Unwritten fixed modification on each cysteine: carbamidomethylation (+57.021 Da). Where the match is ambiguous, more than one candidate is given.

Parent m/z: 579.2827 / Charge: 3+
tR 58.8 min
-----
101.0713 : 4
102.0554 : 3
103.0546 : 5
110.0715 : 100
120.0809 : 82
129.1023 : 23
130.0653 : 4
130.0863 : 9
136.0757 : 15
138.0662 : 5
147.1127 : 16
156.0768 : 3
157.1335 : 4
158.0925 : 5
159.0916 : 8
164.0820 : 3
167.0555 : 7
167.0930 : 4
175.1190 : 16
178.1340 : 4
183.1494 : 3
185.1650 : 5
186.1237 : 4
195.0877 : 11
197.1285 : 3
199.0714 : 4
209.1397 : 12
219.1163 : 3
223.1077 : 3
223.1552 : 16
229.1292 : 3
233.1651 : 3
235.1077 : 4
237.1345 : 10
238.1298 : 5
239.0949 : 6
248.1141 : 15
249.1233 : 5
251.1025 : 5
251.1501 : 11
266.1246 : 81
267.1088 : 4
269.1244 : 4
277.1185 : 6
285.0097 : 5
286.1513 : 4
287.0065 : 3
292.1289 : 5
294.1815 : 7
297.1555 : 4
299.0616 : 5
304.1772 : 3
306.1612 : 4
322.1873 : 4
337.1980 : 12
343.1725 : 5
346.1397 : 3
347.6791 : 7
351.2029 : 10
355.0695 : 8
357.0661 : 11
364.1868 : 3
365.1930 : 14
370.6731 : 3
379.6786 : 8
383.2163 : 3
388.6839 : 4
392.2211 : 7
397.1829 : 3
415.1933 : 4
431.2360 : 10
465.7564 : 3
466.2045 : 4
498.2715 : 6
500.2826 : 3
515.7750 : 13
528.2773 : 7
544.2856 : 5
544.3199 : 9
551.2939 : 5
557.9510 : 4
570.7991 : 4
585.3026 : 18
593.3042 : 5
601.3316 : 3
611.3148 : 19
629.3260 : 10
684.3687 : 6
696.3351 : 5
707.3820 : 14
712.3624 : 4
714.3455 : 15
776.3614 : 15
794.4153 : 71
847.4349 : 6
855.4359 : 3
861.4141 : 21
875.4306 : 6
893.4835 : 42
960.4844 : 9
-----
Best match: ERELTM[Oxidation]VFESFGFK
Match probability: 0.99
Mods: oxidation on M6
Explained intensity: 32%
Cleavages seen: 12 of 13
From protein: RNase adapter protein RapZ (rapZ, P0A896)
Protein's organism: Escherichia coli
Observed mass: 1734.826 Da
Ion assignments: 120.08 imm F, 129.10 y(1)-H2O, 861.41 y(7), 611.31 b(5)-H2O, 585.30 y(5), 147.11 y(1), 714.35 y(6), 776.36 b(6), 629.33 b(5), 351.20 y(3), 130.09 y(1)-NH3, 960.48 y(8), 379.68 b(6)-H2O^2, 294.18 y(2), 528.28 b(4), 847.43 a(7), 875.43 b(7), 498.27 y(4), 292.13 int(SFG), 696.34 y(6)-H2O, 306.16 b(5)-H2O^2, 415.19 b(3), 286.15 b(2), 269.12 b(2)-NH3, 712.36 b(6)-CH4SO, 388.68 b(6)^2, 557.95 parent-CH4SO^3, 500.28 a(4), 397.18 b(3)-H2O, 601.33 a(5), 102.06 a(1)

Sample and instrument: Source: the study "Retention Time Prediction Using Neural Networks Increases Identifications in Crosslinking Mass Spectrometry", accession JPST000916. The sample material stems from Escherichia coli. The study develops a neural network (xiRT) to predict chromatographic retention times of crosslinked peptides and uses them to rescore crosslink identifications. Data come from a DSS-crosslinked E. coli lysate separated by SEC, SCX, hSAX and reversed-phase chromatography, and from a crosslinked Fanconi anaemia monoubiquitin ligase complex separated by SCX and reversed phase. Conditions of this sample: strain: K-12 BW25113; material: cell lysate (soluble high molecular weight proteome); treatment: crosslinked with disuccinimidyl suberate; extract: SEC fractions pooled, SCX and hSAX fractionation; fraction: SCX 18, hSAX 10. Proteolysis was carried out with trypsin. Data were collected on Q Exactive.